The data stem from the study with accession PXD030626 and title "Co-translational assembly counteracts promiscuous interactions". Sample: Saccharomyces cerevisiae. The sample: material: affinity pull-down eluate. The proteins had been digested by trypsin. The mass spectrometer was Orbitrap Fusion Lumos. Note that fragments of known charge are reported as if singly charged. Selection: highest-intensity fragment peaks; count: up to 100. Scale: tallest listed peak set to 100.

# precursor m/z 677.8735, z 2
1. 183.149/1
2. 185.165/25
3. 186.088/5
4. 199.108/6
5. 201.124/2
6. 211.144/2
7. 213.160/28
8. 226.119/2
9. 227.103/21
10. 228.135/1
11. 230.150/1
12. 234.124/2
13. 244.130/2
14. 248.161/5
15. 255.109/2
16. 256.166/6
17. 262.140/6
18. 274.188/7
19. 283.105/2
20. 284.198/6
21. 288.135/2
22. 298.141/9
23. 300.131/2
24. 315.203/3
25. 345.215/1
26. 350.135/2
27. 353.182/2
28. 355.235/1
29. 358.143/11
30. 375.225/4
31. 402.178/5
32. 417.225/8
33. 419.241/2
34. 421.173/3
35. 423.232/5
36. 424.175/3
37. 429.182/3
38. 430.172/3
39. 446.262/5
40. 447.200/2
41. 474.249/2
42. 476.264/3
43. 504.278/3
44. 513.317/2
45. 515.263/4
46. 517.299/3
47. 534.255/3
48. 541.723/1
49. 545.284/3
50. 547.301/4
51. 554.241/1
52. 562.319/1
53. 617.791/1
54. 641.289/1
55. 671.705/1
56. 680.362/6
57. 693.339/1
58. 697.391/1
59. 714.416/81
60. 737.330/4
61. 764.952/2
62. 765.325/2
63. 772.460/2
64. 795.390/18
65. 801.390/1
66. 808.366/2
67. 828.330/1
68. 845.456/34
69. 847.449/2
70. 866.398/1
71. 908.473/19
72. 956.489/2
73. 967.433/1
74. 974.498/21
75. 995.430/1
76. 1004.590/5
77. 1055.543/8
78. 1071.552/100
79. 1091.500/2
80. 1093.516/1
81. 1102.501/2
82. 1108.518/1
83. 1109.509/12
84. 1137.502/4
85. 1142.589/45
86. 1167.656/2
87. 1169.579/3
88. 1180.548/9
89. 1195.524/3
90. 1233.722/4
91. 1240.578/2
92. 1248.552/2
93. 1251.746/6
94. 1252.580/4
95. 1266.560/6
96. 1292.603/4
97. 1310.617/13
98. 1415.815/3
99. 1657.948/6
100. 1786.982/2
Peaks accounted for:
ion	m/z
y2 +VR	274.19
y4 +TE	504.28
y6 +PL	714.42
y7 +M	845.46
y7^2+	423.23
y8 +E	974.50
y9 +P	1071.55
y10 +A	1142.59
b2 +LV	213.16
b3 +A	284.20
y6-NH3	697.39
y8-H2O	956.49
a2	185.17
internal-PL-CO	183.15
internal-PE-CO	199.11
internal-PL	211.14
internal-PE	227.10
internal-APE	298.14
internal-PEM	358.14
internal-APEM	429.18
Best match: LVAPEMPLTEVR 0.99
Mods: none
Precursor mass error: -0.1 ppm
Explained intensity: 59%
Backbone bonds with an ion: 7 of 11
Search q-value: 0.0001
Taxon: Saccharomyces cerevisiae
Residues whose order the peaks leave open: L1-V2, P7-L8, T9-E10, V11-R12